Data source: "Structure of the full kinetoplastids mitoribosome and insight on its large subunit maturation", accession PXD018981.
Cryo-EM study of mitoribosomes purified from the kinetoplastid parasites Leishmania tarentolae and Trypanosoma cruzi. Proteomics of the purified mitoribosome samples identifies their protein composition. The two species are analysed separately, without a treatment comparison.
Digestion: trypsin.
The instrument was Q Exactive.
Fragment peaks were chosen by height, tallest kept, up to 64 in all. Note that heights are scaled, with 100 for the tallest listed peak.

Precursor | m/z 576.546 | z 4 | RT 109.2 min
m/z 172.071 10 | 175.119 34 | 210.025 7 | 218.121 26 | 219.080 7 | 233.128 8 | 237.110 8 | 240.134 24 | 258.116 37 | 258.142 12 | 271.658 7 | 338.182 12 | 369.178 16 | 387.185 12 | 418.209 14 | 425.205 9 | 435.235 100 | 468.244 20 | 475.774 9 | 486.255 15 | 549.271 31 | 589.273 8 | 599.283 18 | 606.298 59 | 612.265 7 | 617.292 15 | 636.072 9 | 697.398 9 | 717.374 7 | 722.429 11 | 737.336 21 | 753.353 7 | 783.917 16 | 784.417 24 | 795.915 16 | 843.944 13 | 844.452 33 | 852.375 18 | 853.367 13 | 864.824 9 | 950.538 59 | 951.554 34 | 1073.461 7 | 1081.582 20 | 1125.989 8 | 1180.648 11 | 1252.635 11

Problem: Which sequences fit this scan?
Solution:
  EKEVMPGVNRVVLDMGNPYR 0.99

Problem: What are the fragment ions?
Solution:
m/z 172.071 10 GN internal | 175.119 34 y1 | 210.025 7 unknown | 218.121 26 y3^2+ | 219.080 7 unknown | 233.128 8 unknown | 237.110 8 unknown | 240.134 24 b2-18 | 258.116 37 unknown | 258.142 12 b2 | 271.658 7 unknown | 338.182 12 y2 | 369.178 16 y6^2+ | 387.185 12 b3 | 418.209 14 y3-17 | 425.205 9 unknown | 435.235 100 y3 | 468.244 20 b4-18 | 475.774 9 unknown | 486.255 15 b4 | 549.271 31 y4 | 589.273 8 y5-17 | 599.283 18 b5-18 | 606.298 59 y5 | 612.265 7 unknown | 617.292 15 b5 | 636.072 9 unknown | 697.398 9 unknown | 717.374 7 y12^2+ | 722.429 11 unknown | 737.336 21 y6 | 753.353 7 b7-18 | 783.917 16 b14^2+ | 784.417 24 b14^2+ M+1 | 795.915 16 unknown | 843.944 13 y15^2+ | 844.452 33 unknown | 852.375 18 y7 | 853.367 13 unknown | 864.824 9 unknown | 950.538 59 unknown | 951.554 34 unknown | 1073.461 7 unknown | 1081.582 20 unknown | 1125.989 8 unknown | 1180.648 11 unknown | 1252.635 11 unknown

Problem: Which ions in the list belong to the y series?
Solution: y1, y2, y3, y4, y5, y6, y7, y12 and y15.